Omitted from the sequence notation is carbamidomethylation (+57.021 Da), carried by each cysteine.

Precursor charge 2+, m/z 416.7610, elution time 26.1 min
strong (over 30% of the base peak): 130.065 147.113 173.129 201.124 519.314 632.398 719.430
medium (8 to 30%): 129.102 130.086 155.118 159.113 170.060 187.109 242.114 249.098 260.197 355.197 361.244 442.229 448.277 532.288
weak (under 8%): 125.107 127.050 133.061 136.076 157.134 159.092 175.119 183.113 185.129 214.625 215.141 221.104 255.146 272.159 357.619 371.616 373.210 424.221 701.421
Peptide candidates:
1) LSIASTIK [secure, 99%]
Mods: none | Calculated mass: 831.5066 Da | Precursor mass error: +1.1 ppm | Bonds covered: 7 of 7 | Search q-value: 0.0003
Peak assignments: 129.10 [y1-H2O]; 130.09 [y1-NH3]; 147.11 [y1]; 157.13 [internal IA-CO]; 173.13 [a2]; 183.11 [b2-H2O]; 185.13 [internal IA]; 201.12 [b2]; 215.14 [internal TI]; 260.20 [y2]; 272.16 [internal SIA]; 361.24 [y3]; 373.21 [internal IAST]; 448.28 [y4]; 519.31 [y5]; 632.40 [y6]; 701.42 [y7-H2O]; 719.43 [y7]

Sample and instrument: The peptides come from proteins digested with trypsin. Acquisition details: instrument Q Exactive HF, fragmentation HCD.